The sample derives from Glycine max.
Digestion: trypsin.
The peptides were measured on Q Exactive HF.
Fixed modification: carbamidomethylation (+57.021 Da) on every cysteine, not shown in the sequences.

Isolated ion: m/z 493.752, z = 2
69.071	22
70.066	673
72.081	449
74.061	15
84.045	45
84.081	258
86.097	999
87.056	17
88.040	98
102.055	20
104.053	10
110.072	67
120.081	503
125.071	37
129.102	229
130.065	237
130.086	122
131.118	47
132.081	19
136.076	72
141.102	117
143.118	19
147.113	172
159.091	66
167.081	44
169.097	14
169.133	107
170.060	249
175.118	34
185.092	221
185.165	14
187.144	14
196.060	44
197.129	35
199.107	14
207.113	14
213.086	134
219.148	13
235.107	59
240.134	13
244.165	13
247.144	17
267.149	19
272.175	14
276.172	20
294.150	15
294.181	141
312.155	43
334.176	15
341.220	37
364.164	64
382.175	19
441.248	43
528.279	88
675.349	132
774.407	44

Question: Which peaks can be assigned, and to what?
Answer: imm. P 70.066 | imm. F 120.081 | imm. V 72.081 | imm. K-NH3 84.081 | y1-H2O 129.102 | a2 185.092 | y1 147.113 | y2 294.181 | b2 213.086 | y5 675.349 | y1-NH3 130.086 | internal-PV-CO 169.133 | a1 88.040 | y4 528.279 | internal-FSF-H2O 364.164 | internal-FS 235.107 | y3 441.248 | b3 312.155 | internal-PV 197.129 | y2-H2O 276.172 | internal-FSF 382.175 | internal-VF 247.144 | internal-VFS 334.176 | internal-FS-CO 207.113 | internal-VF-CO 219.148

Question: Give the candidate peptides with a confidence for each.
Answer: DPVFSFFK
P(correct): 99%

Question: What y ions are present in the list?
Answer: y1, y2, y3, y4 and y5.

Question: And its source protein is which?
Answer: glutathione transferase (GSTU30, Q9FQF0), residues 208 to 215 (not unique: other genes encoding it, 2).

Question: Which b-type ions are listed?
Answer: b2 and b3.